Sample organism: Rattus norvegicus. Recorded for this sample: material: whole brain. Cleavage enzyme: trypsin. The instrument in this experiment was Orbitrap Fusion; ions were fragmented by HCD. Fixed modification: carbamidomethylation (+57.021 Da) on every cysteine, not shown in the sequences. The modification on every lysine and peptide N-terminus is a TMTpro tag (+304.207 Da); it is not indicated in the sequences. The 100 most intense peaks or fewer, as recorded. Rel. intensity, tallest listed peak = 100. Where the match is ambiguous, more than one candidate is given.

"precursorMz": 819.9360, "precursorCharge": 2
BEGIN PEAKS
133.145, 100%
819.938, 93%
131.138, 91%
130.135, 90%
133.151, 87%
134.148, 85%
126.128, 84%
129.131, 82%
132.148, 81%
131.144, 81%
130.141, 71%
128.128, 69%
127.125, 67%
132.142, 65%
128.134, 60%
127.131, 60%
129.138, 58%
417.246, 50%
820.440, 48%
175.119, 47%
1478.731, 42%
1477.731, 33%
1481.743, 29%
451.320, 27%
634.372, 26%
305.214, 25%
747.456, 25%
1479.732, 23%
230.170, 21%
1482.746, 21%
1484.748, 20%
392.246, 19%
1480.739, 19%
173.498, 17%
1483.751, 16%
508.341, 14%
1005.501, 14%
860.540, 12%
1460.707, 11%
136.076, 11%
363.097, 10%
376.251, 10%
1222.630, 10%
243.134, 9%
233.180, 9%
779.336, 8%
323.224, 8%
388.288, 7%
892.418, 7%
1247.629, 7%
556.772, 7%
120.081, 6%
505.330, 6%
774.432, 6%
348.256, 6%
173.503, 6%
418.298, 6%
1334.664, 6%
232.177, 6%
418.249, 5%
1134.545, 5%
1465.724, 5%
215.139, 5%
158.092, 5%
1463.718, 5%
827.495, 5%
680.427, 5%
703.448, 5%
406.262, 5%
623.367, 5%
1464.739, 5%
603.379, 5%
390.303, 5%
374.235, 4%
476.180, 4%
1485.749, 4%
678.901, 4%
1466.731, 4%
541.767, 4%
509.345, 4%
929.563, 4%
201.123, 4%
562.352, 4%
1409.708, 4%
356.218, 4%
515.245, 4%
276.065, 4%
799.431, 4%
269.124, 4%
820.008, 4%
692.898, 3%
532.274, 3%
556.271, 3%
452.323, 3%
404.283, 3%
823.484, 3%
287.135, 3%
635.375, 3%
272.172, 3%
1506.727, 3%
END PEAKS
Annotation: 126.128 reporter, 127.125 reporter, 127.131 reporter, 128.128 reporter, 128.134 reporter, 129.131 reporter, 129.138 reporter, 130.135 reporter, 130.141 reporter, 131.138 reporter, 131.144 reporter, 132.142 reporter, 132.148 reporter, 133.145 reporter, 133.151 reporter, 134.148 reporter, 158.092 y1-NH3, 175.119 y1, 287.135 y2-NH3, 305.214 whole tag, 356.218 internal-LEL, 363.097 internal-SCD, 392.246 b1, 417.246 y3, 418.249 y3 M+1, 476.180 internal-LSCD, 505.330 b2, 515.245 y4-NH3, 532.274 y4, 634.372 b3, 635.375 b3 M+1, 747.456 b4, 779.336 y6, 819.938 parent^2, 820.440 parent^2 M+1, 860.540 b5, 892.418 y7, 929.563 b6-H2O, 1005.501 y8, 1134.545 y9, 1222.630 b8, 1247.629 y10
Interpretation: SLELLSCDLER
Confidence: high
Mods: only the fixed ones; Cleavages seen: 8 of 10; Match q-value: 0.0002; Protein match: RCG37902 (Lrrc8b, A6K5Q4); Measured neutral mass: 1637.857 Da; Order not shown by the fragments: S6-C7, L9-E10